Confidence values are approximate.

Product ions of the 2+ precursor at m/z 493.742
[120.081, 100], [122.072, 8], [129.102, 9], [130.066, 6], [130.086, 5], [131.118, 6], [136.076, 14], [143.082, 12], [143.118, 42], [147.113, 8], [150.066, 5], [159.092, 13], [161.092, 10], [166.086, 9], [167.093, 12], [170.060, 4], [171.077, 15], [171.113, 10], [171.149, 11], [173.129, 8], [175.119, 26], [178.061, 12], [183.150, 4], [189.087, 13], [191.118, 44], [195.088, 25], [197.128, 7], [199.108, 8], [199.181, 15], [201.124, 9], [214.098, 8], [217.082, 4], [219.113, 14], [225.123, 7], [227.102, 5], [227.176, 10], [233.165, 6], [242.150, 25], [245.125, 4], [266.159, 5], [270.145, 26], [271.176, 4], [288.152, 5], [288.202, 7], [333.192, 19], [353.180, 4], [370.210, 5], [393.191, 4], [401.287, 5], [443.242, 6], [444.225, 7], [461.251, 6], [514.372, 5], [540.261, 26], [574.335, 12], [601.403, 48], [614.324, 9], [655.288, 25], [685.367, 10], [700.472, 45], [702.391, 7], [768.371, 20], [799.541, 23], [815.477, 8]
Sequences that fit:
- AFIDFMSR, 99%
Modifications: none
Molecular formula: C45H67N11O12S
Calculated monoisotopic mass: 985.4691 Da
Explained intensity: 29%
Bond coverage: 5 of 7
Observed mass: 985.469 Da
Residues whose order the peaks leave open: A1-F2, M6-S7
Interpreted peaks:
175.119 → y1
393.191 → y3
540.261 → y4
655.288 → y5
768.371 → y6
219.113 → b2
245.125 → y2-NH3
191.118 → a2
120.081 → imm. F

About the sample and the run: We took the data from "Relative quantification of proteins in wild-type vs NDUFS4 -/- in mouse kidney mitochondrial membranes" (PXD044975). The sample originates from Mus musculus. The study examines how loss of complex I subunit NDUFS4, in a mouse model of Leigh syndrome, affects complex I structure, assembly and function. This dataset gives label-free relative quantification of proteins in kidney mitochondrial membranes from wild-type and ndufs4 knockout littermates, with repeated injections of one sample per genotype. Recorded for this sample: material: kidney mitochondrial membranes; genotype: wild type; health: healthy; time: age 4-5 weeks. The proteins underwent trypsin digestion. Instrument and fragmentation method: Q Exactive HF, HCD.